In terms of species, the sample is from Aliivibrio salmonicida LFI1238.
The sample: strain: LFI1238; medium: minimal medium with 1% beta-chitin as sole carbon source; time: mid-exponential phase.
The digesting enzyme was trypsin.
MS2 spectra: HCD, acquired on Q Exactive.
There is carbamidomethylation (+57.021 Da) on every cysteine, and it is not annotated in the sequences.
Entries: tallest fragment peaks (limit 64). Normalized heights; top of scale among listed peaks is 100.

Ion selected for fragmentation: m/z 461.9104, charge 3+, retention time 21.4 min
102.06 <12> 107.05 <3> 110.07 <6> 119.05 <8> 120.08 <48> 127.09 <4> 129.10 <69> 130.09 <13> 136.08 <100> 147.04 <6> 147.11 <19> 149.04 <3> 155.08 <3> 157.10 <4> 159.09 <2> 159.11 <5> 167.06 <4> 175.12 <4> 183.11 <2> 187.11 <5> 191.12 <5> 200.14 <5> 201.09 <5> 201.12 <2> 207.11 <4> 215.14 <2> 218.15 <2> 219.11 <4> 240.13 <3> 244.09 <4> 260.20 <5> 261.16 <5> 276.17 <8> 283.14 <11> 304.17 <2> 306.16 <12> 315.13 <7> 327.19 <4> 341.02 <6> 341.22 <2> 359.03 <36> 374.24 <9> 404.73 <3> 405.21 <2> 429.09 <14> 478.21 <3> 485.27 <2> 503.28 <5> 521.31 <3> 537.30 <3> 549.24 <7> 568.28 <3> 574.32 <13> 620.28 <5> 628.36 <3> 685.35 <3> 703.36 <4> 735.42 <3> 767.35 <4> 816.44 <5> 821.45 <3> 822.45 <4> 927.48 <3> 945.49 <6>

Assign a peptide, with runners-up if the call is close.
YFKELEAENIK
Est. probability: 0.99
Next best: nothing close

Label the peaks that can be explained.
136.08: immonium Y
129.10: y1-18
120.08: immonium F
147.11: y1
130.09: y1-17
574.32: y5
102.06: immonium E
283.14: a2
374.24: y3
276.17: internal-FK
315.13: internal-AEN
945.49: y8
260.20: y2
201.09: internal-EA
816.44: y7
503.28: y4
244.09: internal-EN
703.36: y6
568.28: b4
537.30: y9^2
685.35: y6-18
927.48: y8-18
485.27: y4-18

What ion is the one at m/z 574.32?
The peak at m/z 574.32 is y5: the last 5 residues (AENIK), charge 1+.